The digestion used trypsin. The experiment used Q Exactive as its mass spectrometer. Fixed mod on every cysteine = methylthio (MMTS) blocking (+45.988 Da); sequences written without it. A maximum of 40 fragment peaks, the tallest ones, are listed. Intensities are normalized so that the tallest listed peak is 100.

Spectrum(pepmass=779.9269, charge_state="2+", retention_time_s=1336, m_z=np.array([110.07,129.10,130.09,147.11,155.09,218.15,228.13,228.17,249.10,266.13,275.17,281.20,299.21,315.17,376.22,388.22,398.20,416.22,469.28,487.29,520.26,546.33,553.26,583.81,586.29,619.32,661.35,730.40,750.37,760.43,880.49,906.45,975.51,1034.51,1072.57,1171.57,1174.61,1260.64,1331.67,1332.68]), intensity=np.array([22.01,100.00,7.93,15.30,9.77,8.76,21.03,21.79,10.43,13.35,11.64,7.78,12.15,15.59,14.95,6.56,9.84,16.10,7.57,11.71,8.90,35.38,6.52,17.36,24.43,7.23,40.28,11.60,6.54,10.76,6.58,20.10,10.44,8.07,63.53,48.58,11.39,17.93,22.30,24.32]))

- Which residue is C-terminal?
  Lysine [K].

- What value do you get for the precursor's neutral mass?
  1557.839 Da. Working: subtract the proton mass 1.00728 from the m/z, then multiply by 2.

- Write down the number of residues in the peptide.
  It contains 16 residues.

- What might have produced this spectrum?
  VKASTPSQVN(deam)GITGAK, probability 0.99

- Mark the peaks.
  y1: 147.11
y2: 218.15
y3: 275.17
y4: 376.22
y6: 546.33
y7: 661.35
y8: 760.43
y10: 975.51
y11: 1072.57
y13: 1260.64
y14: 1331.67
y15^2+: 730.40
b2: 228.17
b3: 299.21
b5: 487.29
y1-H2O: 129.10
y1-NH3: 130.09
b3-H2O: 281.20
b5-H2O: 469.28
b9-H2O: 880.49
b12-NH3^2+: 583.81
int. QV: 228.13
int. SQV: 315.17
int. KAST: 388.22
y14 M+1: 1332.68

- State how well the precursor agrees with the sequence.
  The calculated m/z equals 779.9254; accordingly, the error equals +1.9 ppm.